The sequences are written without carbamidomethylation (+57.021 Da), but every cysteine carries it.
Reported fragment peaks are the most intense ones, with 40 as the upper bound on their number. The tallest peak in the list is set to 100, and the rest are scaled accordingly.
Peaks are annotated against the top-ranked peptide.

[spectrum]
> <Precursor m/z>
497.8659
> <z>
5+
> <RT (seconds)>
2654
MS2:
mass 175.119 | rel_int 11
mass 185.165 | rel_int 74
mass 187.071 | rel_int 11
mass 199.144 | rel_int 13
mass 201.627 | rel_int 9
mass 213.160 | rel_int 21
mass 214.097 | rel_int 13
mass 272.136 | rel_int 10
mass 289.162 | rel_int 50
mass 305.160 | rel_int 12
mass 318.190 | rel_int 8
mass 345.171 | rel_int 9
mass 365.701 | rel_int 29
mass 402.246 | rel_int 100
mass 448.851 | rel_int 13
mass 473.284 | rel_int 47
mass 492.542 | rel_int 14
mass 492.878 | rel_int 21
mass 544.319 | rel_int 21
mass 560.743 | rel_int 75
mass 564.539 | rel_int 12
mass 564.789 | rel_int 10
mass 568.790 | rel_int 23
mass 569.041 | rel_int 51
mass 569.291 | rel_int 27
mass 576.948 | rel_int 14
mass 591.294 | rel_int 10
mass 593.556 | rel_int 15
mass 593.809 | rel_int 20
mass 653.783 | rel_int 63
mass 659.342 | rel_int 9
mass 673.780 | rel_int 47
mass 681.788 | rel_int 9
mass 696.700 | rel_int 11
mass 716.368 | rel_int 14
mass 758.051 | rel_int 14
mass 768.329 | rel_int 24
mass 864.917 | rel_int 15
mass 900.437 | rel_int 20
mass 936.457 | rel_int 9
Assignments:
- y1+, 175.12
- a2+, 185.17
- y3++, 201.63
- b2+, 213.16
- y2-NH3+, 272.14
- y2+, 289.16
- y3+, 402.25
- y4+, 473.28
- y5+, 544.32
- y6+, 659.34
- y7+, 716.37
- y20+++, 758.05
Likeliest peptide: LVGEIKEEEKNEKLEGDAALNR as its M+1 isotope (probable, 90%)
Formula: C105H178N30O39; Theoretical neutral mass: 2483.2867 Da; Matched intensity: 39%; Bond coverage: 8 of 21; Species: Homo sapiens; Observed mass: 2484.293 Da (M+1 peak)

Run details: The sample was taken from Homo sapiens. Experimental condition: strain: A549; material: cells; treatment: TNF-alpha; extract: FLAG-TNF receptor complex pull-down, in-gel digestion; method: SILAC labelling; fraction: 5. The peptides result from digestion with trypsin. Fragmented by HCD.